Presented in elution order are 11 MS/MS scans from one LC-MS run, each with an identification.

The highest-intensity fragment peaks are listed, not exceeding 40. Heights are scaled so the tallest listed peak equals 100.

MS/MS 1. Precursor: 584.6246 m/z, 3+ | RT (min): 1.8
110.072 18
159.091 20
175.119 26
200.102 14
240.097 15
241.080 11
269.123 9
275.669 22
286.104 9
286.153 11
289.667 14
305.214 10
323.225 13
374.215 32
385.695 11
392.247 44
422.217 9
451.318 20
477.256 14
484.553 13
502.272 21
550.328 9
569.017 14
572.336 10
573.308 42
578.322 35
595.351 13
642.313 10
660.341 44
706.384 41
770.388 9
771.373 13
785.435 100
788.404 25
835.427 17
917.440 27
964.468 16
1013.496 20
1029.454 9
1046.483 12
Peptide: [+304.2071]-SWQEEQSAQAQR
Chance of being right: 99%
PTMs: a TMTpro tag on the N-terminus; Formula: C67[13C]7H115N21[15N]2O26; Bonds covered: 10 of 11; Residues whose order the peaks leave open: A10-Q11
Assignments: 392.25 is b1; 660.34 is y6; 573.31 is y5; 706.38 is b3; 578.32 is b2; 374.22 is y3; 917.44 is y8; 175.12 is y1; 788.40 is y7; 502.27 is y4; 159.09 is immonium W; 835.43 is b4; 964.47 is b5; 200.10 is int(AQ); 771.37 is y7-NH3; 1046.48 is y9; 286.15 is y2-NH3; 385.70 is y7-H2O++; 305.21 is tag ion; 550.33 is a2; 770.39 is y7-H2O; 1029.45 is y9-NH3

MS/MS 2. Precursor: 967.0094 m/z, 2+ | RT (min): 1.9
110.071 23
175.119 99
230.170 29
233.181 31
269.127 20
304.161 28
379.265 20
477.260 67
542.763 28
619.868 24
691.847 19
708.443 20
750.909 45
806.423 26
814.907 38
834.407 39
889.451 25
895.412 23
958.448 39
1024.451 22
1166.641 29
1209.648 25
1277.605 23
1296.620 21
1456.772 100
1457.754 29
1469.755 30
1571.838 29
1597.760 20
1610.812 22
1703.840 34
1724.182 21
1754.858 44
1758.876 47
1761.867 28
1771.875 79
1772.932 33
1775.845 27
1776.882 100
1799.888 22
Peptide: [+304.2071]-GDK[+304.2071]EEVAYEER
Chance of being right: 99%
PTMs: a TMTpro tag on the N-terminus and a TMTpro tag on K3; Formula: C71[13C]14H135N17[15N]4O29; Bonds covered: 6 of 10; Residues whose order the peaks leave open: G1-D2, E5-Y8
Assignments: 175.12 is y1; 477.26 is b2; 1758.88 is b10; 750.91 is b8++; 304.16 is y2; 806.42 is b9-H2O++; 895.41 is y7; 1024.45 is y8

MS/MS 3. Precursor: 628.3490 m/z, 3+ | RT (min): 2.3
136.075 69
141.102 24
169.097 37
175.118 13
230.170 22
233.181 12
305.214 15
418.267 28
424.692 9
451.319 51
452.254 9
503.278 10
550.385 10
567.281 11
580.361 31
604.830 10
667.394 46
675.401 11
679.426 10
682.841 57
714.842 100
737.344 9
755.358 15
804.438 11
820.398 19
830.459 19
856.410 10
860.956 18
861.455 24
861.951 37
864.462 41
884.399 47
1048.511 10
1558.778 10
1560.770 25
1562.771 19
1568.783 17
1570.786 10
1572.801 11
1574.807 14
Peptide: [+304.2071]-LQEEEDREVK[+304.2071]
Chance of being right: 90%
PTMs: a TMTpro tag on the N-terminus and a TMTpro tag on K10; Formula: C68[13C]14H137N17[15N]4O28; Bonds covered: 6 of 9; Residues whose order the peaks leave open: L1-E3, E5-D6
Assignments: 451.32 is y1; 418.27 is y4++; 305.21 is tag ion; 675.40 is b3; 804.44 is b4; 679.43 is y3; 1048.51 is b6; 550.39 is y2; 604.83 is y7++
Looks chimeric with: [+304.2071]-M[+15.9949]DSTEPAYSEK[+304.2071] (3+), giving 580.36 is y2; 667.39 is y3; 755.36 is b4; 830.46 is y4; 884.40 is b5

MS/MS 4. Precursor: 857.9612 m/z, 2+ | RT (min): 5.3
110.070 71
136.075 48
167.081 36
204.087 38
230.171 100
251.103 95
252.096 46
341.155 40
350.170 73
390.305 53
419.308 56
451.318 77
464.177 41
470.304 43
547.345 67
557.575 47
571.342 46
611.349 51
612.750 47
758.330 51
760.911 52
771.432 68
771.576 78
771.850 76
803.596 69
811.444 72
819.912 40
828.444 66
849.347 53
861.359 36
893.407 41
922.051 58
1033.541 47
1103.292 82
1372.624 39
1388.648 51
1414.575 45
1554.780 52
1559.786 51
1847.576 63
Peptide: [+304.2071]-LEEEVEAC[+57.0215]K[+304.2071]
Chance of being right: 99%
PTMs: a TMTpro tag on the N-terminus, carbamidomethylation on C8 and a TMTpro tag on K9; Formula: C61[13C]14H125N13[15N]4O25S; Bonds covered: 5 of 8; Residues whose order the peaks leave open: L1-E2, E3-V5
Assignments: 451.32 is y1; 811.44 is y4; 547.35 is b2; 390.31 is a1; 611.35 is y2; 1033.54 is b6

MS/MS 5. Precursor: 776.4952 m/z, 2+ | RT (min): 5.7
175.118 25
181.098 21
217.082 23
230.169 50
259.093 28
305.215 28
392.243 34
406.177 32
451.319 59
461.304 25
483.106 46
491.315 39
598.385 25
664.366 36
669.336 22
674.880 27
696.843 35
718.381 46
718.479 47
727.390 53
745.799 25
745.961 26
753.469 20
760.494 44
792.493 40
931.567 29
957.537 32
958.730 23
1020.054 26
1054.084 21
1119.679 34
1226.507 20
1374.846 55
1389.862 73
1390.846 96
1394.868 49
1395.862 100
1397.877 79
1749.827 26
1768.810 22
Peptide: [+304.2071]-SVIRPPFK[+304.2071]
Chance of being right: 98%
PTMs: a TMTpro tag on the N-terminus and a TMTpro tag on K8; Formula: C61[13C]14H124N14[15N]4O16; Bonds covered: 5 of 7; Residues whose order the peaks leave open: I3-R4
Assignments: 451.32 is y1; 760.49 is b4; 792.49 is y4; 491.32 is b2; 392.24 is b1; 931.57 is y5-NH3; 305.22 is tag ion; 598.39 is y2

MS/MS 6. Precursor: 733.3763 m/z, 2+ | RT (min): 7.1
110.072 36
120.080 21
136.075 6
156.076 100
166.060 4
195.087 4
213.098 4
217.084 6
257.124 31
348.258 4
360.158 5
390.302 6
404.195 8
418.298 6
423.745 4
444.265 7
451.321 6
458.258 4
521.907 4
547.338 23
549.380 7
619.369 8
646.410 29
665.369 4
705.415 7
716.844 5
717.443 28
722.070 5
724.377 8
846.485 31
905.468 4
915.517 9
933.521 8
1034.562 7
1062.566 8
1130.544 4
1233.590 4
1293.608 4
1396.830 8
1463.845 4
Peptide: [+304.2071]-LEVAESEFTH
Chance of being right: 99%
PTMs: a TMTpro tag on the N-terminus; Formula: C59[13C]7H101N13[15N]2O22; Bonds covered: 9 of 9; Residues whose order the peaks leave open: none
Assignments: 156.08 is y1; 110.07 is immonium H; 846.49 is b5; 257.12 is y2; 646.41 is b3; 717.44 is b4; 547.34 is b2; 120.08 is immonium F; 915.52 is b6-H2O; 933.52 is b6; 404.20 is y3; 724.38 is p-H2O++; 1062.57 is b7; 1034.56 is a7; 390.30 is a1; 418.30 is b1

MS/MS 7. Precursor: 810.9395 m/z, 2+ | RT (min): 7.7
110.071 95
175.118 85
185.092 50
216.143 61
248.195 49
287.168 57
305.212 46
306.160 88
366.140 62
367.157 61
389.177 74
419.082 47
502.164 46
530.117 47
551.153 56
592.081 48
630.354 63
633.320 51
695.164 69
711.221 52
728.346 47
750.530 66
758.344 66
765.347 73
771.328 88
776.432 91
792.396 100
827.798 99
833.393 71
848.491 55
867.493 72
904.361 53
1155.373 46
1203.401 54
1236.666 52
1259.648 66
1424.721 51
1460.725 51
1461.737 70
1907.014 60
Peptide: [+304.2071]-GLALEAESELER
Chance of being right: 90%
PTMs: a TMTpro tag on the N-terminus; Formula: C63[13C]7H118N16[15N]2O25; Bonds covered: 4 of 11; Residues whose order the peaks leave open: L2-E5, A6-E7, S8-E11
Assignments: 175.12 is y1; 833.39 is y7; 1259.65 is y11; 633.32 is y5; 305.21 is tag ion

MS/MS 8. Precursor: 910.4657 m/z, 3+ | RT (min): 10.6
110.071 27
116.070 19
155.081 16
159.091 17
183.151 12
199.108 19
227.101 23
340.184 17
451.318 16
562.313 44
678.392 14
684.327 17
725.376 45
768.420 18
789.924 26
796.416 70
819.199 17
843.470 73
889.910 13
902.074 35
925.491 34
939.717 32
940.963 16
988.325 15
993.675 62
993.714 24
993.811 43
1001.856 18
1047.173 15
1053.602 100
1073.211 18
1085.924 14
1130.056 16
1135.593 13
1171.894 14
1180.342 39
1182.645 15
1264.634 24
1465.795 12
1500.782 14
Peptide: [+304.2071]-GAEYAPLEEGPEEPLPLGNTSVR
Chance of being right: 90%
PTMs: a TMTpro tag on the N-terminus; Formula: C114[13C]7H190N28[15N]2O41; Bonds covered: 8 of 22; Residues whose order the peaks leave open: G1-E3, P6-E8, G10-E12, P14-L15, P16-R23
Assignments: 1053.60 is y10; 843.47 is y8; 796.42 is b5; 725.38 is b4; 562.31 is b3; 1264.63 is b9; 768.42 is a5; 340.18 is int(PLE); 1182.65 is y11; 1135.59 is b8

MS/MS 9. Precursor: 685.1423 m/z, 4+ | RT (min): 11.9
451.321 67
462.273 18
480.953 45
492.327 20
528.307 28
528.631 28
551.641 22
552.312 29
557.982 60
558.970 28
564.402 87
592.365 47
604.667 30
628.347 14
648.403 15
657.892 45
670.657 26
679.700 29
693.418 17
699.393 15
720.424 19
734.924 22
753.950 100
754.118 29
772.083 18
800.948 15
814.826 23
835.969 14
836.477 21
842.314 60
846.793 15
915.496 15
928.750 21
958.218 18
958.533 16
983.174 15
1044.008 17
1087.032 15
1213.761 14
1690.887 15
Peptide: [+304.2071]-K[+304.2071]LAFDMATNAAC[+57.0215]ASLLK[+304.2071]
Chance of being right: 90%
PTMs: a TMTpro tag on the N-terminus, a TMTpro tag on K1, carbamidomethylation on C12 and a TMTpro tag on K17; Formula: C103[13C]21H208N24[15N]6O33S2; Bonds covered: 7 of 16; Residues whose order the peaks leave open: K1-D5, T8-N9, A11-L15
Assignments: 564.40 is y2; 451.32 is y1; 592.37 is b5++; 657.89 is b6++; 734.92 is b8-H2O++; 836.48 is b10++; 693.42 is b7++; 800.95 is b9++

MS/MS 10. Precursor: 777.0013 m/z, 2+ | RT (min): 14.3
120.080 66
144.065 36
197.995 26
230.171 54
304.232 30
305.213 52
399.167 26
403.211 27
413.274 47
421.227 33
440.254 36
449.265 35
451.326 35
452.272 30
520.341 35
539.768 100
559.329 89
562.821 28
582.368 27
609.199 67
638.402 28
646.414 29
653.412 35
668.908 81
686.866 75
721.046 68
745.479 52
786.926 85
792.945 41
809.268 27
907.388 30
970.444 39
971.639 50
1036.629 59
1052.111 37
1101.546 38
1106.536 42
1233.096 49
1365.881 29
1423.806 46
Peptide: [+304.2071]-IVEVLLMK[+304.2071]
Chance of being right: 90%
PTMs: a TMTpro tag on the N-terminus and a TMTpro tag on K8; Formula: C60[13C]14H131N11[15N]4O17S; Bonds covered: 5 of 7; Residues whose order the peaks leave open: I1-V2
Assignments: 1036.63 is y6; 745.48 is b4; 971.64 is b6; 451.33 is y1; 646.41 is b3; 582.37 is y2

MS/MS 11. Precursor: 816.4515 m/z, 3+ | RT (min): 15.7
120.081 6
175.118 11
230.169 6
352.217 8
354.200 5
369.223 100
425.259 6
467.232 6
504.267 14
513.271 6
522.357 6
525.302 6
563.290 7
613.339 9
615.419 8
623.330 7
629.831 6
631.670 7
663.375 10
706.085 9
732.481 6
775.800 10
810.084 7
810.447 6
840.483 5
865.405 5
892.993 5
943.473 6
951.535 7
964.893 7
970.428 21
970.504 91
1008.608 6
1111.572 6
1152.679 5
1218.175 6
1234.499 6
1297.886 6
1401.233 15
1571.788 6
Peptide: [+304.2071]-MNLFQSVTSALDNSLAK[+304.2071]
Chance of being right: 90%
PTMs: a TMTpro tag on the N-terminus and a TMTpro tag on K17; Formula: C95[13C]14H181N23[15N]4O33S; Bonds covered: 4 of 16; Residues whose order the peaks leave open: M1-L3, Q5-L11, D12-L15, A16-K17
Assignments: 663.38 is b3; 951.54 is y6; 522.36 is y2; 120.08 is immonium F; 810.45 is b4; 892.99 is y14++

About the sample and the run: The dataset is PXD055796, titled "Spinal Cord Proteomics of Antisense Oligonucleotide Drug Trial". The biological material was derived from Homo sapiens. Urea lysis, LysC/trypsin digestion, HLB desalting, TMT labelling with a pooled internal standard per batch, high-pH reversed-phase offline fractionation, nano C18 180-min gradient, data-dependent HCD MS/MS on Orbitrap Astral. Digested with trypsin. Instrument: Orbitrap Astral (fragmentation by HCD).